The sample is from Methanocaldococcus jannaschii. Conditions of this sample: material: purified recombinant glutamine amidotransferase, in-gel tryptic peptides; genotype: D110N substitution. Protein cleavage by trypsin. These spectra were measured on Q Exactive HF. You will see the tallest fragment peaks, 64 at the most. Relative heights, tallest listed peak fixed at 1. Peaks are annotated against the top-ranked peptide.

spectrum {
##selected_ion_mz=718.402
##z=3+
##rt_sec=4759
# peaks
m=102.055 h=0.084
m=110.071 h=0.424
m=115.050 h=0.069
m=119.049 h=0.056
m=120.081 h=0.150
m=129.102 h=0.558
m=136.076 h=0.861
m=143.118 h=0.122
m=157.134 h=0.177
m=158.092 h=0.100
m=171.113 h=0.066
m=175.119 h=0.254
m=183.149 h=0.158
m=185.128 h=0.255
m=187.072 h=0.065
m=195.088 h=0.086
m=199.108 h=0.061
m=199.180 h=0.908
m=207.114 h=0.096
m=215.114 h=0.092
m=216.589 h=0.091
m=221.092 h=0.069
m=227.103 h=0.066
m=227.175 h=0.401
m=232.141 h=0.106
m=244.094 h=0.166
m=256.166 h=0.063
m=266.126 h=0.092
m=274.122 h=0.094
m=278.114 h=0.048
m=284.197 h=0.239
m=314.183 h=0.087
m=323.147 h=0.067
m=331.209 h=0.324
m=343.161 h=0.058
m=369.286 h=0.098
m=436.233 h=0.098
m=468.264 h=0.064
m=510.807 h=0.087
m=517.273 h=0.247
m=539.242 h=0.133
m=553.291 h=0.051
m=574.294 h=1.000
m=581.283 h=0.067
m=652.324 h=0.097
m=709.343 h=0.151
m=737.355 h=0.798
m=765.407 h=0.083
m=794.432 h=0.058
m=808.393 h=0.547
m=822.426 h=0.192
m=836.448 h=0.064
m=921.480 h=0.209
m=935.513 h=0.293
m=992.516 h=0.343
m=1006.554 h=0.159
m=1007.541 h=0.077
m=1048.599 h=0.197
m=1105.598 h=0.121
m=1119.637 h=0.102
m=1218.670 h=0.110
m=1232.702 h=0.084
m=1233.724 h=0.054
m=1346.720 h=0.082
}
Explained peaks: 175.119 y1, 232.141 y2, 331.209 y3, 517.273 y5, 574.294 y6, 737.355 y7, 808.393 y8, 921.480 y9, 992.516 y10, 1105.598 y11, 1218.670 y12, 227.175 b2, 284.197 b3, 935.513 b9, 468.264 b9++, 1048.599 b10, 158.092 y1-NH3, 215.114 y2-NH3, 314.183 y3-NH3, 199.180 a2, 115.050 GG internal, 143.118 LG-CO internal, 157.134 IA-CO internal, 171.113 LG internal, 185.128 IA internal, 187.072 GE internal, 195.088 GH internal, 221.092 YG internal, 244.094 GGE internal, 256.166 ALA internal, 266.126 HQ internal, 274.122 GIC internal, 278.114 YGG internal, 323.147 GHQ internal, 343.161 GGEV internal, 436.233 LGHQ internal, 102.055 Imm-E, 110.071 Imm-H, 136.076 Imm-Y
Peptide matches:
#1 ILGICLGHQLIALAYGGEVGR: confident, 99%
Elemental formula: C97H161N27O26S
Calculated monoisotopic mass: 2152.1827 Da
Explained intensity: 77%
Bonds covered: 13 of 20
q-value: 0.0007
Protein: GMP synthase [glutamine-hydrolyzing] subunit A (guaAA, Q58970)
Position in protein: 72-92
Protein's organism: Methanocaldococcus jannaschii
Measured neutral mass: 2152.184 Da
Order taken from the database: I4-Q9, G17-E18